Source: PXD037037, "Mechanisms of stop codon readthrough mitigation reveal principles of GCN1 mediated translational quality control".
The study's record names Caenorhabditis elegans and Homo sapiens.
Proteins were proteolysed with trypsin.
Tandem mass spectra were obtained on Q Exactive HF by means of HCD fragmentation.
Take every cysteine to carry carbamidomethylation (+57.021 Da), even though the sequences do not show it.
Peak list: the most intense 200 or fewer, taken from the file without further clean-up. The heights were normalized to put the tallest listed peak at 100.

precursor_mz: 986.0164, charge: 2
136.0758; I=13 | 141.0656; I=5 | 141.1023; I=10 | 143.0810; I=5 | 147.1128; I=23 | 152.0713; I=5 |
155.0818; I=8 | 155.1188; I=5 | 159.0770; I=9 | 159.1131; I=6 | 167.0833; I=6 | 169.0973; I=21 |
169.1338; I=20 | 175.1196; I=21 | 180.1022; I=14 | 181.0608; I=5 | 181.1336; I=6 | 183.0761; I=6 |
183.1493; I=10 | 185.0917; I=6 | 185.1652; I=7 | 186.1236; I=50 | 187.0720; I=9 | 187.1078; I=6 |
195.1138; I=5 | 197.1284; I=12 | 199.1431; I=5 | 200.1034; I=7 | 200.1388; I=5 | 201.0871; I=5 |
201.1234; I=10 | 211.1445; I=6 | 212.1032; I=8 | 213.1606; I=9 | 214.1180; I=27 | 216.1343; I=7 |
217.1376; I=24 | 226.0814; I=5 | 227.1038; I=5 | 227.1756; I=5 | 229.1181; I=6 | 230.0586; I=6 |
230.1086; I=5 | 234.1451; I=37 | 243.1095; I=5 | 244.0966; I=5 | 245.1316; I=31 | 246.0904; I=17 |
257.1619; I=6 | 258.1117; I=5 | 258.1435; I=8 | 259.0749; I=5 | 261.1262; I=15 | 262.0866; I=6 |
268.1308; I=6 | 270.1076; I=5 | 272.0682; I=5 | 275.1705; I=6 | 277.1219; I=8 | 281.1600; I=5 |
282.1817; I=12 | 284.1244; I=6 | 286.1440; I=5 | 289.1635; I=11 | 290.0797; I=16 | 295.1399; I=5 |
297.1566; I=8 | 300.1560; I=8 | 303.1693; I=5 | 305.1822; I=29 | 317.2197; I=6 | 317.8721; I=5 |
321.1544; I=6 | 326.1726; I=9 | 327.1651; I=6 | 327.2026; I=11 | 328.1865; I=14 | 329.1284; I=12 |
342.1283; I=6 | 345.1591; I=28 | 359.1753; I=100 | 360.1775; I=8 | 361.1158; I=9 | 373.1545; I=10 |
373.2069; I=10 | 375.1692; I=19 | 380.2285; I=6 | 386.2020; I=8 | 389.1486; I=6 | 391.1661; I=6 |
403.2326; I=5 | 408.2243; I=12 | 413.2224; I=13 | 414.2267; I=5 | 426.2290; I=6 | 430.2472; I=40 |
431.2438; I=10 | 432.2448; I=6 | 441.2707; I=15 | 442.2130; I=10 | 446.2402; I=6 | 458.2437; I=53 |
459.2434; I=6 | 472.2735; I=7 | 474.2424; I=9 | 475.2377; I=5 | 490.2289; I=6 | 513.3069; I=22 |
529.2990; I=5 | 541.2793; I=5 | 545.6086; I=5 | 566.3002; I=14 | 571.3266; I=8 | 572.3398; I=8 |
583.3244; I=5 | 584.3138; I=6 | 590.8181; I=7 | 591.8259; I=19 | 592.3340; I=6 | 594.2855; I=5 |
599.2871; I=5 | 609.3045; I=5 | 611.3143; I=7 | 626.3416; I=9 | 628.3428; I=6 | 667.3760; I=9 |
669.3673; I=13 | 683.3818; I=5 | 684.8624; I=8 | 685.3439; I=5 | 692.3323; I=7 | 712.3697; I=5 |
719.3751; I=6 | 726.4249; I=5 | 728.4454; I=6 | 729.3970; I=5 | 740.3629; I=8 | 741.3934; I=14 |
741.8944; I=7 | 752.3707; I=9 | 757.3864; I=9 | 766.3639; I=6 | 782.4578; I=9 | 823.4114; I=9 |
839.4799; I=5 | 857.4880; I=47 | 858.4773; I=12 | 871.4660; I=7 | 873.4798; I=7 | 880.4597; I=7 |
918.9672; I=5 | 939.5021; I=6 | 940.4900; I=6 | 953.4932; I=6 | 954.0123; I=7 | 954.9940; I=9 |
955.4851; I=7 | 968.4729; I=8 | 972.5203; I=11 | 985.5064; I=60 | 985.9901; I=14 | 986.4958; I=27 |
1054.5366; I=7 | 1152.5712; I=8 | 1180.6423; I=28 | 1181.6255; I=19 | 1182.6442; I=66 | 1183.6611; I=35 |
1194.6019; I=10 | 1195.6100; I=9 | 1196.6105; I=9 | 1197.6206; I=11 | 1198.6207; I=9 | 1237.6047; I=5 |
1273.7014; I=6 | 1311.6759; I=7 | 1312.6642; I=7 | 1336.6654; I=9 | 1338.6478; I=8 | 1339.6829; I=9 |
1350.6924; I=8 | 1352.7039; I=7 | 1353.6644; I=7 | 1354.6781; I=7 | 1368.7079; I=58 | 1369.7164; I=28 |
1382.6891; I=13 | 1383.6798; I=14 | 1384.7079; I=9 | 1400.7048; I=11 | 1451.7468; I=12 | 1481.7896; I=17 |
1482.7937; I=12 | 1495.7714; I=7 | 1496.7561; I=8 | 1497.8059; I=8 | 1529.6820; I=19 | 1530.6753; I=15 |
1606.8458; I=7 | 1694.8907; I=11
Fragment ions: none made
Ranking: none found